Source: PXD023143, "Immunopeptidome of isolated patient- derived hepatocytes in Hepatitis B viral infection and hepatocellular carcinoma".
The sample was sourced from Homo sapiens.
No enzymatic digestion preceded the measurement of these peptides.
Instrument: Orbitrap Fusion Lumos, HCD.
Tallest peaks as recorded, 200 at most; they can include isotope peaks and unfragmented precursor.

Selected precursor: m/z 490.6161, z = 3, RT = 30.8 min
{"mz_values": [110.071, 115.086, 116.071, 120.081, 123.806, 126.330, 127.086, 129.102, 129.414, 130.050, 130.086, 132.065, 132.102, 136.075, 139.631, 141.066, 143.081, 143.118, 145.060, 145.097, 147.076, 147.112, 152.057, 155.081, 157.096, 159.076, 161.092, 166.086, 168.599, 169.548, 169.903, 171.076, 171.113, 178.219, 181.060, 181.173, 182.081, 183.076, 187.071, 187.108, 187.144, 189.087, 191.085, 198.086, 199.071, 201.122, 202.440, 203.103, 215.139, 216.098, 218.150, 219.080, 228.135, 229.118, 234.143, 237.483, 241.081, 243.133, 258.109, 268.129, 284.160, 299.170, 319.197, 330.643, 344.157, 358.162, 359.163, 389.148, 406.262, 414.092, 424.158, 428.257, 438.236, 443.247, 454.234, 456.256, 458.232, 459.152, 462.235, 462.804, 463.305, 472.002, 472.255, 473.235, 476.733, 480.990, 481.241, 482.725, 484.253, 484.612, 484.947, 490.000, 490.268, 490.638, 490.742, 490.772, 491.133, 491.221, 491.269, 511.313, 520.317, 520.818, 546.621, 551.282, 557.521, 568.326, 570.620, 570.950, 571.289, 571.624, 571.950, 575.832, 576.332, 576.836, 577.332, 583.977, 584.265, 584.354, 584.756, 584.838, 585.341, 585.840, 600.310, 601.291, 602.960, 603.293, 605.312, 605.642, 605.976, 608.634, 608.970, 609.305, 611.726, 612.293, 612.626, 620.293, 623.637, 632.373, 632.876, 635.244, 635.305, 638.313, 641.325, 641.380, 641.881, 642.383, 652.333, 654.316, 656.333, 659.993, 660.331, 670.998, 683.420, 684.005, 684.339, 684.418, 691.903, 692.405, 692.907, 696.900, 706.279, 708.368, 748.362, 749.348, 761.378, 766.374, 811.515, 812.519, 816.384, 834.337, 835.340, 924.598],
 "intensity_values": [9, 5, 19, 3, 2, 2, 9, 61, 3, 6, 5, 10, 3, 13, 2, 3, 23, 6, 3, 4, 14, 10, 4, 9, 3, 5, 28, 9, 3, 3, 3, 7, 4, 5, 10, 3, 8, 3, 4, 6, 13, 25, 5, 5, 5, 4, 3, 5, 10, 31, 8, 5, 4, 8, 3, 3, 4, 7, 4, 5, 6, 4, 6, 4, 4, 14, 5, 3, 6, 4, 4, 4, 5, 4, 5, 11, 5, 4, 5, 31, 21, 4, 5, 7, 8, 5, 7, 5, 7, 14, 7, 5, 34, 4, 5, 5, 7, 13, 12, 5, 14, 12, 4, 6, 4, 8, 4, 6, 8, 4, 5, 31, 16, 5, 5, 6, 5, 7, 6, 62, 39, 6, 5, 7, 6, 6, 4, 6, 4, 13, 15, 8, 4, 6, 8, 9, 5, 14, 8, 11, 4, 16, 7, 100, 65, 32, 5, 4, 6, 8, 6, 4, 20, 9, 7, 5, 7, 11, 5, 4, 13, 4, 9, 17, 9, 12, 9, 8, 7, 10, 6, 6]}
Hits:
1. STIEDIKVKHTAK: 99%
Calculated mass: 1468.8249 Da; Share of listed intensity explained: 46%; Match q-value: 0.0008; Protein match: Interferon-induced GTP-binding protein Mx2 (MX2, P20592)
Fragment matches: 147.112: y1 | 218.150: y2 | 319.197: y3 | 456.256: y4 | 584.354: y5 | 683.420: y6 | 811.515: y7 | 406.262: y7++ | 924.598: y8 | 462.804: y8++ | 520.317: y9++ | 584.838: y10++ | 641.380: y11++ | 691.903: y12++ | 189.087: b2 | 129.102: y1-H2O | 130.086: y1-NH3 | 201.122: y2-NH3 | 511.313: y9-H2O++ | 575.832: y10-H2O++ | 632.373: y11-H2O++ | 171.076: b2-H2O | 284.160: b3-H2O | 161.092: a2 | 484.612: precursor-H2O+++ | 358.162: internal-IED | 110.071: immonium H | 359.163: internal-IED 13C | 463.305: y8++ 13C | 484.947: precursor-H2O+++ 13C | 520.818: y9++ 13C | 576.332: y10-H2O++ 13C | 576.836: y10-H2O++ 13C2 | 577.332: y10-H2O++ 13C3 | 585.341: y10++ 13C | 585.840: y10++ 13C2 | 632.876: y11-H2O++ 13C | 641.881: y11++ 13C | 642.383: y11++ 13C2 | 684.418: y6 13C | 812.519: y7 13C